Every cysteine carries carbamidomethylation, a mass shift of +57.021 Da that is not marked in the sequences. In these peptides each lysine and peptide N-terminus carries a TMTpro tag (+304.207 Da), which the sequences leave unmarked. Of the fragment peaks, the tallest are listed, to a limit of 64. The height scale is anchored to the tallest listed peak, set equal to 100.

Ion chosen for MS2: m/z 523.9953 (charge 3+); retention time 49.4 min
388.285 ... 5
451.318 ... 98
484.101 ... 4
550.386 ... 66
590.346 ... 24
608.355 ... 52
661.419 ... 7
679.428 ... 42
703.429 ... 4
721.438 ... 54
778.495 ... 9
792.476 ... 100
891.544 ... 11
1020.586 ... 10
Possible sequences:
* TTTIAVEVK 0.99
Elemental formula: C58[13C]14H126N12[15N]4O21
Matched intensity: 98%
Cleavages seen: 6 of 8
Source protein: Vigilin (HDLBP, Q00341)
Residues: 295-303
Protein's organism: Homo sapiens
Precursor neutral mass: 1568.964 Da
Stretches of unproven order: T1-T3
Interpreted peaks:
- y1+, 451.318
- y2+, 550.386
- b3-H2O+, 590.346
- b3+, 608.355
- y3-H2O+, 661.419
- y3+, 679.428
- b4-H2O+, 703.429
- b4+, 721.438
- y4+, 778.495
- b5+, 792.476
- b6+, 891.544
- b7+, 1020.586

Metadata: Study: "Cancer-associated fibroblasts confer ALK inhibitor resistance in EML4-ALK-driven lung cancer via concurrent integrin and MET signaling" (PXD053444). The biological source of the sample is Homo sapiens. Sample conditions: run type: fraction series; extract: whole proteome (no phospho-enrichment); tmt channels: vehicle (DMSO) or ALK inhibitor (AL1), monoculture or coculture with fibroblasts, 4 replicates each; fraction: 15. Digestion was done with trypsin. Instrument: Q Exactive.